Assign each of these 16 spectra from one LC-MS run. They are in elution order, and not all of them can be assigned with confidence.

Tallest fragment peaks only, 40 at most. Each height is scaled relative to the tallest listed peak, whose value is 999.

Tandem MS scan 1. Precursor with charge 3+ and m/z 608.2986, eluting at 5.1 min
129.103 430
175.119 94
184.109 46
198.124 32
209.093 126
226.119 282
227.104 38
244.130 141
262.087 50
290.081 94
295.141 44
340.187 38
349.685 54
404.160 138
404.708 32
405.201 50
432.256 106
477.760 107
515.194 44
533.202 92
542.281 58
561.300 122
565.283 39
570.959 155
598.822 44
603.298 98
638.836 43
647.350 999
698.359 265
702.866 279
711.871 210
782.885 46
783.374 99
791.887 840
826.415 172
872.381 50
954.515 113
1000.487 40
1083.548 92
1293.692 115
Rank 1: KQ(deam)QM(ox)LEWEMAVREK (very low) / VTESRESQMTIEERK (very low)
Measured neutral mass: 1821.874 Da
Annotated peaks, taking the likeliest candidate: y1-H2O 129.10 | y3 432.26 | y12++ 783.37

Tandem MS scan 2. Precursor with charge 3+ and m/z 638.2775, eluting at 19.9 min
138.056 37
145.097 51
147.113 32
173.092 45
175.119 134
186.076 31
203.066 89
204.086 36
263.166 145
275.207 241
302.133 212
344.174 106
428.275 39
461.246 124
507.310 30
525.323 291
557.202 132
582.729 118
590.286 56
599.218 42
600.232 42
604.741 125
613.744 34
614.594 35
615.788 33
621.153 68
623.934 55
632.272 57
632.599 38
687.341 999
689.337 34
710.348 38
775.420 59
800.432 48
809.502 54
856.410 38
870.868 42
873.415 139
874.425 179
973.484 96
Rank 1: ATEDEGSEQKIPEATNR with a calcium ion in place of two protons (+37.947 Da) (unlocalised) (low)
Measured neutral mass: 1911.811 Da
Annotated peaks: a2 145.10 | b2 173.09 | y1 175.12 | b3 302.13 | y6++ 344.17 | y4 461.25 | b10++ 557.20 | y5 590.29 | b11-H2O++ 604.74 | b11++ 613.74 | y16+++ 614.59 | precursor-H2O+++ 632.27 | precursor-NH3+++ 632.60 | y6 687.34 | y7 800.43 | y15++ 870.87

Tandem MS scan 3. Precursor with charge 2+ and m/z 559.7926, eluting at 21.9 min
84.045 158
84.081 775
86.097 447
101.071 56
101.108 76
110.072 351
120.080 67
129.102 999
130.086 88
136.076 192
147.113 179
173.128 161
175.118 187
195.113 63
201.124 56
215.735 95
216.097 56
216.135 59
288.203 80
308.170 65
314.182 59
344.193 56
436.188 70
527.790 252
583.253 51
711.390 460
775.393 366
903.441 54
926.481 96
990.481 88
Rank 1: KSQPM(ox)GLWR (low) / KSQPMGLW(ox)R (very low)
Too few site-determining ions to place the modification firmly.
Measured neutral mass: 1117.571 Da
Annotated peaks, taking the likeliest candidate: Imm-Q-NH3 84.05 | Imm-K-NH3 84.08 | Imm-L/I 86.10 | Imm-Q 101.07 | a1 101.11 | y1 175.12 | b2 216.14 | b3 344.19 | precursor-CH4SO++ 527.79 | y6-CH4SO 711.39 | y6 775.39 | y7 903.44 | y8-CH4SO 926.48 | y8 990.48

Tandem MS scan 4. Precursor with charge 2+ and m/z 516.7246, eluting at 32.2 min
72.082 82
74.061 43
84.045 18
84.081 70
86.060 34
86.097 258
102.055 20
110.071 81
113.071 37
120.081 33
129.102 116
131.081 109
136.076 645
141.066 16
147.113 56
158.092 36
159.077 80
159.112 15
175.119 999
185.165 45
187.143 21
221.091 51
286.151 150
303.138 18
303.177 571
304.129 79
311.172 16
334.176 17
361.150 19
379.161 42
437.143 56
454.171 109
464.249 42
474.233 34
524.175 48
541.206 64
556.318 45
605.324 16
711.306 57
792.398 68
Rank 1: GTYGLSC(triox)QR (high)
Measured neutral mass: 1031.435 Da
Annotated peaks: Imm-T 74.06 | Imm-Q-NH3 84.05 | Imm-L/I 86.10 | a2 131.08 | Imm-Y 136.08 | b2-H2O 141.07 | y1-NH3 158.09 | b2 159.08 | y1 175.12 | int(YG) 221.09 | y2-NH3 286.15 | y2 303.18 | b3-H2O 304.13 | int(YGL) 334.18 | b4-H2O 361.15 | b4 379.16 | y3-NH3 437.14 | y3 454.17 | b5-H2O 474.23 | y4-NH3 524.18 | y4 541.21 | y6 711.31

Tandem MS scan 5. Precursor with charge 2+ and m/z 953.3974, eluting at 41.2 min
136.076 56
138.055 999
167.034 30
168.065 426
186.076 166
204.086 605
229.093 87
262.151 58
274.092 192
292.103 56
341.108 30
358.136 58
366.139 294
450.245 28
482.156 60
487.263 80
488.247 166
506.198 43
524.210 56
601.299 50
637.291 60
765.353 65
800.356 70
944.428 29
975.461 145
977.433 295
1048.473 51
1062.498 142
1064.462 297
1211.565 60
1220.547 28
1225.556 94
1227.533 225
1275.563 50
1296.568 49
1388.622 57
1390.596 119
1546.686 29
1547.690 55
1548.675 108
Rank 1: NNEGTYYSPN(deam)YNPQ(deam)SR (high) / NNEGTYYSPN(deam)YN(deam)PQSR (very low)
Too few site-determining ions to place the modification firmly.
Measured neutral mass: 1904.780 Da
Annotated peaks, taking the likeliest candidate: Imm-Y 136.08 | b2 229.09 | y2 262.15 | b3-NH3 341.11 | b3 358.14 | y4 488.25 | y6 765.35 | y8 977.43 | y9 1064.46 | y10 1227.53 | y11 1390.60

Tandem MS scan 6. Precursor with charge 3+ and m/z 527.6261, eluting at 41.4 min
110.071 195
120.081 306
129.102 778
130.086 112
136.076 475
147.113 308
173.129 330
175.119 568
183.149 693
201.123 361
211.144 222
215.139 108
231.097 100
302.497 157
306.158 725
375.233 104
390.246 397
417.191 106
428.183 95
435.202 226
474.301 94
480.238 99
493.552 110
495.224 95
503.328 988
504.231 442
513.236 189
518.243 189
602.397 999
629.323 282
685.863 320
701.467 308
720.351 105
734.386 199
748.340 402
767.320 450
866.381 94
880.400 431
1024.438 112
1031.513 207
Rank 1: IPIED(-h2o)GSGEVVLSRK (very low) / IPIEDGSGE(-h2o)VVLSRK (very low) / IPIE(-h2o)DGSGEVVLSRK (very low) / IPIEDGS(-h2o)GEVVLSRK (very low)
Too few site-determining ions to place the modification firmly.
Measured neutral mass: 1579.856 Da
Annotated peaks, taking the likeliest candidate: y1-H2O 129.10 | y1-NH3 130.09 | y1 147.11 | int(LS-CO) 173.13 | a2 183.15 | int(LS) 201.12 | b2 211.14 | y3 390.25 | y4 503.33 | y5 602.40 | y12++ 629.32 | y13++ 685.86 | y6 701.47 | y14++ 734.39 | b9 880.40

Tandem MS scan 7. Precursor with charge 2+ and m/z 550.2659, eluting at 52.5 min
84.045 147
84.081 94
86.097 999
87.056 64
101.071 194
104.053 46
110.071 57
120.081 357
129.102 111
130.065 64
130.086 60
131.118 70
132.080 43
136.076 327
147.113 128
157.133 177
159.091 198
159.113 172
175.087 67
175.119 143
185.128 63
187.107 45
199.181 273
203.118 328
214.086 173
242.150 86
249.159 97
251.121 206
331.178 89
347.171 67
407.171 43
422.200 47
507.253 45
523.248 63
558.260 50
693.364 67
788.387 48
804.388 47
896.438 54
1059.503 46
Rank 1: FMQAVTGW(diox)K (moderate)
Measured neutral mass: 1098.517 Da
Annotated peaks: Imm-Q-NH3 84.05 | Imm-K-NH3 84.08 | Imm-Q 101.07 | Imm-M 104.05 | Imm-F 120.08 | y1-H2O 129.10 | y1-NH3 130.09 | y1 147.11 | Imm-W 159.09 | a2 251.12 | y2-H2O 347.17 | b3 407.17 | y3 422.20 | y4 523.25 | y7-NH3 804.39

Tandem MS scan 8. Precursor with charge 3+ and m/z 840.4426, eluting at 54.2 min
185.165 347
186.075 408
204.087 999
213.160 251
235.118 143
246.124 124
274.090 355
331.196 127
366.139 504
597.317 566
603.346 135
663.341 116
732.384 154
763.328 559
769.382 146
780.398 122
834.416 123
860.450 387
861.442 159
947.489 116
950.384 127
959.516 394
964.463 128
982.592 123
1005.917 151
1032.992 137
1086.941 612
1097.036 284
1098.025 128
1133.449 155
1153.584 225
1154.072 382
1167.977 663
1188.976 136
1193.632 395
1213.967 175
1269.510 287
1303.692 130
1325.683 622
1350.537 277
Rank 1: LRFWNLEFESQSFLYRQVR via the M+1 peak (very low) / WVNSHLARVTC(cam)RVGDLYSDLR via the M+2 peak (very low)
Another sequence also explains some of the peaks.
Measured neutral mass: 2518.306 Da (M+1 peak)
Annotated peaks, taking the likeliest candidate: b4 603.35 | b12++ 769.38 | y12++ 780.40 | precursor-NH3+++ 834.42 | b7 959.52

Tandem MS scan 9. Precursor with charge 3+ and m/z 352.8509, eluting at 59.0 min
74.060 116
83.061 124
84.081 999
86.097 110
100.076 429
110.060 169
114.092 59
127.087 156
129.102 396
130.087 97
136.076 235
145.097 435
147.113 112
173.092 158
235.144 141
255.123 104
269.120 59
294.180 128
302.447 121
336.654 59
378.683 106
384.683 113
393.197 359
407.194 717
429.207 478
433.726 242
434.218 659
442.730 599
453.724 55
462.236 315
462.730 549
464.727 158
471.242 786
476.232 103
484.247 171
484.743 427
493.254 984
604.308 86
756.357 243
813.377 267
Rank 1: no peptide assigned
Measured neutral mass: 1055.531 Da

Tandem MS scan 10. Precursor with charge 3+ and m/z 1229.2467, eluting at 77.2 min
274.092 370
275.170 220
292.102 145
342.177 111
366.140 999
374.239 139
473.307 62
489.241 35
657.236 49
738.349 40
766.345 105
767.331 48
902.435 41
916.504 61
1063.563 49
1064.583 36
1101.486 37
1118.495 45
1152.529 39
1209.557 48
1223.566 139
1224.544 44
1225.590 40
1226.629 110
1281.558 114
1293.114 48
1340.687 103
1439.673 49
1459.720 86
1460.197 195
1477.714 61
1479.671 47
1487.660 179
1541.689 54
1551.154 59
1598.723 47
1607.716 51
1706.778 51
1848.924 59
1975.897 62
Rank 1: NVQFNYPHTSVTDVTQN(deam)NFHNYFGGSEIVVAGK via the M+1 peak (low) / NVQFNYPHTSVTDVTQ(deam)NNFHNYFGGSEIVVAGK via the M+1 peak (very low)
Measured neutral mass: 3684.718 Da (M+1 peak)
Annotated peaks, taking the likeliest candidate: y3 275.17 | b3 342.18 | y4 374.24 | y5 473.31 | b4 489.24 | a6 738.35 | b6 766.35 | y10 916.50 | y11 1063.56 | b9 1101.49 | y12 1226.63 | y13 1340.69 | y14-H2O 1459.72 | y27++ 1460.20 | y14 1477.71 | b27-NH3++ 1541.69 | y29++ 1598.72

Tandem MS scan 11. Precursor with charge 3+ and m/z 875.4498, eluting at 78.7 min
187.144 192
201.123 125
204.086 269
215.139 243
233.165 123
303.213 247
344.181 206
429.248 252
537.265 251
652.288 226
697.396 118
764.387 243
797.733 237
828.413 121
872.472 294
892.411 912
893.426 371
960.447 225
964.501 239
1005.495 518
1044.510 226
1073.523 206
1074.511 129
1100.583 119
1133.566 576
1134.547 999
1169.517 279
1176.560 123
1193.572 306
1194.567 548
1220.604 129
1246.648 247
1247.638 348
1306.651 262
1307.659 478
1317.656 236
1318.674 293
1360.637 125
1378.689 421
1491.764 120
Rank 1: YRITENDIQIALDDAKIN(deam)FNEK (moderate) / YRITENDIQIALDDAKINFNEK via the M+1 peak (very low)
Deamidation and a 13C precursor both add about 1 Da.
Measured neutral mass: 2623.328 Da
Annotated peaks, taking the likeliest candidate: int(IT-CO) 187.14 | int(IT) 215.14 | int(ITE) 344.18 | y4 537.27 | y5 652.29 | b13-H2O++ 764.39 | b7 892.41 | y8 964.50 | b8 1005.50 | b9 1133.57 | y10-H2O 1176.56 | y10 1194.57 | b10 1246.65 | y11 1307.66 | b11 1317.66 | y12 1378.69 | y13 1491.76

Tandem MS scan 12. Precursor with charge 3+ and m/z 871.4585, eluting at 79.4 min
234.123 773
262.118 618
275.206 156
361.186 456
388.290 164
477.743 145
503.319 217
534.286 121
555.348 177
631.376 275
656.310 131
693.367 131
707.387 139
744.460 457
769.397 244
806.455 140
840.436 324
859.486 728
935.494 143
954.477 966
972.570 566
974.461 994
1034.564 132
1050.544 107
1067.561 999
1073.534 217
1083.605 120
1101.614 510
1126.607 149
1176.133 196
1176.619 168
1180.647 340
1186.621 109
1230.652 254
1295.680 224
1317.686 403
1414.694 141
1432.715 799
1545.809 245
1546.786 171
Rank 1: NFVASHIANILN(deam)SEELDIQDLKK (very high)
Measured neutral mass: 2611.354 Da
Annotated peaks: a2 234.12 | b2 262.12 | y2 275.21 | b3 361.19 | y3 388.29 | b9++ 477.74 | y4 503.32 | b10++ 534.29 | y5 631.38 | b6 656.31 | y6 744.46 | b7 769.40 | b8 840.44 | y7 859.49 | b9 954.48 | y8 972.57 | b10-NH3 1050.54 | b10 1067.56 | y9-H2O 1083.61 | y9 1101.61 | y21++ 1176.13 | b11 1180.65 | y10 1230.65 | b12 1295.68 | y11 1317.69 | y12-H2O 1414.69 | y12 1432.72 | y13 1545.81

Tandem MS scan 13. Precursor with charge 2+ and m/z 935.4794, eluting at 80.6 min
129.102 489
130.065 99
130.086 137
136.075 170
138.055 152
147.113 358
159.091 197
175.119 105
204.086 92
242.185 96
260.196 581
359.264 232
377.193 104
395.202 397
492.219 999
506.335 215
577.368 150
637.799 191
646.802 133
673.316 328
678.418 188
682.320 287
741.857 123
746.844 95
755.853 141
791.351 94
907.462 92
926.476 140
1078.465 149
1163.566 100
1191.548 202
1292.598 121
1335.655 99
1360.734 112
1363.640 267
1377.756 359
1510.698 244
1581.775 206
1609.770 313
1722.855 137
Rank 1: YGRN(deam)QGNTWLTAFVLK via the M+1 peak (high)
Measured neutral mass: 1868.944 Da (M+1 peak)
Annotated peaks: y1-H2O 129.10 | y1-NH3 130.09 | Imm-Y 136.08 | y1 147.11 | Imm-W 159.09 | y2-H2O 242.19 | y2 260.20 | y3 359.26 | b3 377.19 | b4 492.22 | y4 506.34 | y5 577.37 | b11-H2O++ 637.80 | b11++ 646.80 | b12-H2O++ 673.32 | y6 678.42 | b12++ 682.32 | b13-H2O++ 746.84 | b13++ 755.85 | precursor-NH3++ 926.48 | b9 1078.47 | b10 1191.55 | b11 1292.60 | y12-NH3 1360.73 | b12 1363.64 | y12 1377.76 | b13 1510.70 | a14 1581.78 | b14 1609.77 | b15 1722.86

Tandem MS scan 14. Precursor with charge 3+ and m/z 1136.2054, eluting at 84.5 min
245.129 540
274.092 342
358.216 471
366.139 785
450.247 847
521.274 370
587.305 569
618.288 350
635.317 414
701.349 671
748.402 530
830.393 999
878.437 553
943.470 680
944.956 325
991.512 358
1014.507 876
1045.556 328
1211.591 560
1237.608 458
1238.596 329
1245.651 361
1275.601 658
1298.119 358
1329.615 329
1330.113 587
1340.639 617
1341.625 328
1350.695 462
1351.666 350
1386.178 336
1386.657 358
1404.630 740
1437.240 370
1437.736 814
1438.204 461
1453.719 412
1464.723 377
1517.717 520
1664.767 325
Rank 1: FPLYNLGFGNNLNYNFLENM(ox)ALENHGFAR via the M+1 peak (low) / FPLYNLGFGNN(deam)LNYNFLENM(ox)ALENHGFAR (very low) / FPLYNLGFGN(deam)NLNYNFLENM(ox)ALENHGFAR (very low)
Measured neutral mass: 3405.594 Da (M+1 peak)
Annotated peaks, taking the likeliest candidate: b2 245.13 | b3 358.22 | y4 450.25 | b4 521.27 | y5 587.31 | b5-NH3 618.29 | b5 635.32 | y6 701.35 | b6 748.40 | y7 830.39 | y8 943.47 | b9-H2O 991.51 | y9 1014.51 | y11-CH4SO 1211.59 | b11 1237.61 | y11 1275.60 | y23++ 1329.62 | y23++ M+1 1330.11 | y12-CH4SO 1340.64 | b12 1350.70 | y24++ 1386.18 | y12 1404.63 | y13-CH4SO 1453.72 | b13 1464.72 | y13 1517.72 | y14 1664.77

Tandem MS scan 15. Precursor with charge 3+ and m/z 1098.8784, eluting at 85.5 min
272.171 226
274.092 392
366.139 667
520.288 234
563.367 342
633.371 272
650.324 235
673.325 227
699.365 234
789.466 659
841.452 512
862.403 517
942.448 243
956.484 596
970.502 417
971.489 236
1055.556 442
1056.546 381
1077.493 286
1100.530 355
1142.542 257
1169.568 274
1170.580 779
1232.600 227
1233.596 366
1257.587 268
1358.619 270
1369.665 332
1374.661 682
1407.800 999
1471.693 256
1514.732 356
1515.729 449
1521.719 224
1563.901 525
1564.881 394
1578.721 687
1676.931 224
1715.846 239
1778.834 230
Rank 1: NVKEN(deam)IQDNISLFSLGM(ox)GFDVDYDFLKR (low) / N(deam)VKENIQDNISLFSLGM(ox)GFDVDYDFLKR (very low)
Too few site-determining ions to place the modification firmly.
Measured neutral mass: 3293.613 Da
Annotated peaks, taking the likeliest candidate: y4 563.37 | y10-H2O++ 650.32 | b6 699.37 | y6 841.45 | b8 942.45 | y7 956.48 | y8 1055.56 | b10 1169.57 | y9 1170.58 | y11 1374.66 | y13-CH4SO 1514.73 | y13-CH4SO M+1 1515.73 | y12 1521.72 | y13 1578.72 | y15 1778.83

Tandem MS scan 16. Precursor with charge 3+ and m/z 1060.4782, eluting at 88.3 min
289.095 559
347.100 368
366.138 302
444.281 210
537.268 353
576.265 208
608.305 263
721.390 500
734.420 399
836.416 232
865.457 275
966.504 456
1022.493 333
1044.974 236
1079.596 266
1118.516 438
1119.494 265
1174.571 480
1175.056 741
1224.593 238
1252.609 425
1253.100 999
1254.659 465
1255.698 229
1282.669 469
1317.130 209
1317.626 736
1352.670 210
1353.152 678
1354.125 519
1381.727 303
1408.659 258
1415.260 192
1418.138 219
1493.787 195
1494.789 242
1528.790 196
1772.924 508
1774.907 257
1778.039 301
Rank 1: GEC(cam)QAEGVLFFQ(deam)GDREWFWDLATGTMK (high)
Measured neutral mass: 3178.413 Da
Annotated peaks: int(C(cam)Q) 289.10 | b3 347.10 | y5 537.27 | y6 608.31 | y7 721.39 | y8 836.42 | y9 1022.49 | y17++ 1044.97 | y18++ 1118.52 | y19++ 1175.06 | y20++ 1224.59 | y21++ 1253.10 | y22++ 1317.63 | y23++ 1353.15 | y24-NH3++ 1408.66

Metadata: Species: Homo sapiens. The sample: material: depleted plasma; treatment: adalimumab; clinical group: axial spondyloarthritis, responder. enzyme=trypsin. Note that the instrument was Q Exactive HF.